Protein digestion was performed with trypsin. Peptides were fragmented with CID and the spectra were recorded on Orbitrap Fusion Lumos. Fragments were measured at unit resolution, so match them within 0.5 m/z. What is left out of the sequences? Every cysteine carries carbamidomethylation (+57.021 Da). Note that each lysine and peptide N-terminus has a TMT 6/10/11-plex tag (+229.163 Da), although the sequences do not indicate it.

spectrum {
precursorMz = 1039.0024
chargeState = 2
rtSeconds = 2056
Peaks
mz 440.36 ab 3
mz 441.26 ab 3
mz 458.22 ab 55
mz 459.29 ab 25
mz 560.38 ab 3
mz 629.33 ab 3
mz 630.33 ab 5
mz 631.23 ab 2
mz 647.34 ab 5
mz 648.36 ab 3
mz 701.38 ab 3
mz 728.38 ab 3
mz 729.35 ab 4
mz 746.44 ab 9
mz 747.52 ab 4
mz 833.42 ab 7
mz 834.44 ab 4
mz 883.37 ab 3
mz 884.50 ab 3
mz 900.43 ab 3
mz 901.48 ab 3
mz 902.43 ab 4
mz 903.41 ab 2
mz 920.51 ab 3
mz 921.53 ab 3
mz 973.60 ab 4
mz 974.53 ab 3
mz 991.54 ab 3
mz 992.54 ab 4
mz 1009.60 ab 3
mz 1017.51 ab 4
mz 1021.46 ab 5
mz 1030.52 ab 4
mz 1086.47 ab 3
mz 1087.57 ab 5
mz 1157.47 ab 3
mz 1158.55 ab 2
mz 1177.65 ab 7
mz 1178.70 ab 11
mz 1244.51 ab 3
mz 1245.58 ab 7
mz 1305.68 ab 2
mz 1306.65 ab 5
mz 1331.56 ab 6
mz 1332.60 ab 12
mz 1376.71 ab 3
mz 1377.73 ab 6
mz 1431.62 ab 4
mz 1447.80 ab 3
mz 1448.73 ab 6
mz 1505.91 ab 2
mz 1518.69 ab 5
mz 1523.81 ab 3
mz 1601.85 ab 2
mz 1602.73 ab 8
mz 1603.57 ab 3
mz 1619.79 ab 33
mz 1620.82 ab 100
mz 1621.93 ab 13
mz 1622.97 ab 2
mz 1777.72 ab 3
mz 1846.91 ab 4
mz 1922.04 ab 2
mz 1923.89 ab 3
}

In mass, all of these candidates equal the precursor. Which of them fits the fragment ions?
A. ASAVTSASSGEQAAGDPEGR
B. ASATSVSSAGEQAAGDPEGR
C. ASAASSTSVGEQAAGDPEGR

B: ASATSVSSAGEQAAGDPEGR. Matches among the b and y ions: 14 for A, 20 for B and 12 for C.

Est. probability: 99%
Peak assignments: 458.22 y4 | 630.33 y6 | 701.38 y7 | 900.43 y9 | 1086.47 y11 | 1157.47 y12 | 1244.51 y13 | 1331.56 y14 | 459.29 b3 | 560.38 b4 | 647.34 b5 | 746.44 b6 | 833.42 b7 | 920.51 b8 | 991.54 b9 | 1177.65 b11 | 1305.68 b12 | 1376.71 b13 | 1447.80 b14 | 1619.79 b16 | 883.37 y9-NH3 | 629.33 b5-H2O | 728.38 b6-H2O | 902.43 b8-H2O | 973.60 b9-H2O | 1602.73 b16-NH3 | 631.23 y6 13C | 648.36 b5 13C | 747.52 b6 13C | 834.44 b7 13C | 903.41 b8-H2O 13C | 1158.55 y12 13C | 1603.57 b16-NH3 13C